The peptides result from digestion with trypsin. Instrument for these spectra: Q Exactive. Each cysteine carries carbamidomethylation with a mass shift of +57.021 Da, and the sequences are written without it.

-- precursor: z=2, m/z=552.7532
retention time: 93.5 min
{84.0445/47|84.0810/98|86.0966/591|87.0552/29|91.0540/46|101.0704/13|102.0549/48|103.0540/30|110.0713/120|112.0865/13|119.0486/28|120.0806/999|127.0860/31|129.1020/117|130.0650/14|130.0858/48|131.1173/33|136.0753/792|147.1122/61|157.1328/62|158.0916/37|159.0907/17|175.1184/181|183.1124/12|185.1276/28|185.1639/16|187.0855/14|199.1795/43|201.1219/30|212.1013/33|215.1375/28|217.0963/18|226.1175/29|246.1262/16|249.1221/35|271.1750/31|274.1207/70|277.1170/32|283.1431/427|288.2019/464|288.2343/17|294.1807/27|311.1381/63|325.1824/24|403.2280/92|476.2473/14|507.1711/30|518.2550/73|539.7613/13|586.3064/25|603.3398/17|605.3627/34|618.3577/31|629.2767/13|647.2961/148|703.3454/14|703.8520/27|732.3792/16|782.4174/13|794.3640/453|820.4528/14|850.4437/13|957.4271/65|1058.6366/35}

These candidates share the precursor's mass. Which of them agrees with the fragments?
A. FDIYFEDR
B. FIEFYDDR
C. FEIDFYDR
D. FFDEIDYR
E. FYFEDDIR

E (FYFEDDIR). b and y ions that find a matching peak: 2 for A, 2 for B, 3 for C, 2 for D and 8 for E.

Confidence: 99%
What each peak is:
- 175.1184: y1
- 288.2019: y2
- 403.2280: y3
- 518.2550: y4
- 647.2961: y5
- 794.3640: y6
- 957.4271: y7
- 311.1381: b2
- 158.0916: y1-NH3
- 271.1750: y2-NH3
- 283.1431: a2
- 249.1221: internal-FE-CO
- 277.1170: internal-FE
- 507.1711: internal-FEDD
- 84.0445: imm E-H2O
- 86.0966: imm L/I
- 102.0549: imm E
- 112.0865: imm R-NH3
- 120.0806: imm F
- 136.0753: imm Y